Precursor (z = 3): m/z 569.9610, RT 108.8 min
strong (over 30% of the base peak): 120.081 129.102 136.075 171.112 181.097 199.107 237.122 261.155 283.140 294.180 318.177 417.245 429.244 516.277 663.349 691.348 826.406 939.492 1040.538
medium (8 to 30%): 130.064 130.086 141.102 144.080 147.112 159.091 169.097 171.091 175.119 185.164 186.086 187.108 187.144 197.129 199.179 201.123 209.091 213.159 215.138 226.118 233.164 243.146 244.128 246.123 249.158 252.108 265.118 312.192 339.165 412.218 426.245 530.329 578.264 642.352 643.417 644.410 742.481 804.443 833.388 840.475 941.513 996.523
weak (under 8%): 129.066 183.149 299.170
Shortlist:
  TYSWDNAQVLLVGNK	0.70
  TYSWDNAQVILVGNK	0.30
These differ only by I and L, which have the same mass.
Fragment assignments (best match): 129.102 (y1-H2O), 130.086 (y1-NH3), 136.075 (immonium Y), 147.112 (y1), 159.091 (immonium W), 237.122 (a2), 243.146 (y2-H2O), 244.128 (y2-NH3), 261.155 (y2), 265.118 (b2), 299.170 (int AQV), 318.177 (y3), 417.245 (y4), 530.329 (y5), 643.417 (y6), 742.481 (y7)

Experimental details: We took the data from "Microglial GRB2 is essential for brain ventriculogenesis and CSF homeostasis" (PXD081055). The sample derives from Mus musculus. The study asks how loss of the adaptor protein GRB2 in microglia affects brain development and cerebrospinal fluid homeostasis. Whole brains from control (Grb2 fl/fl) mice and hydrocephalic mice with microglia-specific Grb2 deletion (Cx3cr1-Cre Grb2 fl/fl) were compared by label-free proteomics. Conditions of this sample: material: whole brain; genotype: microglia-specific Grb2 knockout (Cx3cr1-Cre Grb2 fl/fl); health: hydrocephalus. Proteolysis: trypsin. MS2 spectra: HCD, acquired on Q Exactive Plus.